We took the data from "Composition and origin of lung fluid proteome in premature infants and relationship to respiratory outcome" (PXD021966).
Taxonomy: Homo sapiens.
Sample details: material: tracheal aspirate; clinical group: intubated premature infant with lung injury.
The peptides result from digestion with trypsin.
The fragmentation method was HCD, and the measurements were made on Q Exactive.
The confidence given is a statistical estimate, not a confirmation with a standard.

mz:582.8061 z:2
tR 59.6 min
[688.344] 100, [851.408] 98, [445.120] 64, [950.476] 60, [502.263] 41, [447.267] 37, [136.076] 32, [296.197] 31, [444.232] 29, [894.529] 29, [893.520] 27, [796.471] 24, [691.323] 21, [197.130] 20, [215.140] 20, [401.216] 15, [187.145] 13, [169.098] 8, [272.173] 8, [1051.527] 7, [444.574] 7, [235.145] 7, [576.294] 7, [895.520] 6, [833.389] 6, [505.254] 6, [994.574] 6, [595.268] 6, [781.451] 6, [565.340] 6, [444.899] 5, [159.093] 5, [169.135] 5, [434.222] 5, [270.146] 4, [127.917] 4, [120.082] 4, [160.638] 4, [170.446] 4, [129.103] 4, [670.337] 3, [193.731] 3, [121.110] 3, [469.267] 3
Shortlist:
1. LTVYWTPER	0.99
Molecular formula: C55H81N13O15 | Bond coverage: 6 of 8 | From protein: Intercellular adhesion molecule 1 (ICAM1, P05362) | Protein positions: 107-115 | Organism: Homo sapiens | Observed mass: 1163.598 Da | Stretches of unproven order: P7-R9
Marked peaks: y5 at 688.34, y6 at 851.41, y7 at 950.48, y4 at 502.26, imm(Y) at 136.08, b3-H2O at 296.20, b2-H2O at 197.13, b2 at 215.14, y3 at 401.22, a2 at 187.15, y8 at 1051.53, y6-H2O at 833.39, imm(W) at 159.09, y5-H2O at 670.34